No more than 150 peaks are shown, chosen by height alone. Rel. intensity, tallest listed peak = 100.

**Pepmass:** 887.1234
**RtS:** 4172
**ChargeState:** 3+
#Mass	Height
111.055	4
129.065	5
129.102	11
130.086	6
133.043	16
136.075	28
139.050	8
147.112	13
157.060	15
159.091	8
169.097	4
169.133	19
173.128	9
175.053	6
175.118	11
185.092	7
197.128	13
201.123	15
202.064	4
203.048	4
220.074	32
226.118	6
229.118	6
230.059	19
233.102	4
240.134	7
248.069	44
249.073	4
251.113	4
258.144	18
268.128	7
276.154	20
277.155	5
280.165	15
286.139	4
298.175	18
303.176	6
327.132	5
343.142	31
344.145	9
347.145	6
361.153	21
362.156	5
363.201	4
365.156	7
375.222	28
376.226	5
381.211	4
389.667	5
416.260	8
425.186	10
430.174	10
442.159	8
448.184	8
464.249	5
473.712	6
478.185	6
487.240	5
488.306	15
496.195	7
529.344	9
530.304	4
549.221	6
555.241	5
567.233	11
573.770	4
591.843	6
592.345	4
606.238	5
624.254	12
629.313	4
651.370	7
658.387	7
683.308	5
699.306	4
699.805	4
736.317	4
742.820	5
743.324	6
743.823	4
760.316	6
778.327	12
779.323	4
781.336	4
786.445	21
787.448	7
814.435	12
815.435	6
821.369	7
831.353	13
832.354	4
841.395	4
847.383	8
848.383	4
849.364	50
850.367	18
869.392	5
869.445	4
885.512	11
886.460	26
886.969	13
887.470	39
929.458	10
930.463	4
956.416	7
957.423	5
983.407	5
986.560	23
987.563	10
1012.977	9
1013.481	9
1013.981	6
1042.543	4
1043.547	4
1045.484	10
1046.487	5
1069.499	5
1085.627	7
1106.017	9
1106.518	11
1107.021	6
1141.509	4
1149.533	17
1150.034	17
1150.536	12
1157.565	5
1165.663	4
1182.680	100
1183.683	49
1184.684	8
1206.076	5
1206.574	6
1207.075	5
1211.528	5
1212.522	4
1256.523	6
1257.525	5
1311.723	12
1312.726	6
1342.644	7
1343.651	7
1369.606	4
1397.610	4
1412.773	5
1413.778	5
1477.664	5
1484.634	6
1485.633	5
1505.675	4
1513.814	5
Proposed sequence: [Acetyl]-AHNMAGPGAPVTTTEPVTVQEILQR
Posterior probability: 0.99
Elemental formula: C114H187N33O38S
Precursor error: +1.8 ppm
Cleavages seen: 23 of 24
Source protein: Myosin-binding protein C, cardiac-type (MYBPC3, Q14896)
Taxon: Homo sapiens
Measured neutral mass: 2658.348 Da
Fragment annotation:
  175.118 y1
  303.176 y2
  416.260 y3
  529.344 y4
  658.387 y5
  786.445 y6
  885.512 y7
  986.560 y8
  1085.627 y9
  1182.680 y10
  591.843 y10^2+
  1311.723 y11
  1412.773 y12
  1513.814 y13
  251.113 b2
  365.156 b3
  496.195 b4
  567.233 b5
  624.254 b6
  361.153 b7^2+
  778.327 b8
  389.667 b8^2+
  849.364 b9
  425.186 b9^2+
  473.712 b10^2+
  1045.484 b11
  573.770 b12^2+
  1477.664 b15
  1165.663 y10-NH3
  233.102 b2-H2O
  347.145 b3-H2O
  478.185 b4-H2O
  549.221 b5-H2O
  606.238 b6-H2O
  760.316 b8-H2O
  831.353 b9-H2O
  821.369 a9
  226.118 int(AGP)
  280.165 int(PVT-H2O)
  298.175 int(PVT)
  629.313 int(PVTTTE)
  592.345 y10^2+ isotope
  787.448 y6 isotope
  832.354 b9-H2O isotope
  850.367 b9 isotope
  987.563 y8 isotope
  1046.487 b11 isotope
  1183.683 y10 isotope
  1184.684 y10 2nd isotope
  1312.726 y11 isotope
  1413.778 y12 isotope
Likely also present: C[Carbamidomethyl]SLSWGRPQEDGGADIDYYIVEK, charge 3, m/z 886.74; its peaks: y1 147.112, b2 248.069, y2 276.154, y3 375.222, b4 448.184, y4 488.306, y5 651.370, y6 814.435, b7 847.383, y7 929.458, y8 1042.543, y9 1157.565, y12 1342.644

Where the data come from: organism=Homo sapiens. Sample details: clinical group: histologically normal; time: adult; material: heart; extract: SDS-PAGE gel protein fractionation; method: gel fractionation, LTQ Orbitrap Elite; fraction: 06. Cleavage enzyme: trypsin. Fragmentation method: HCD.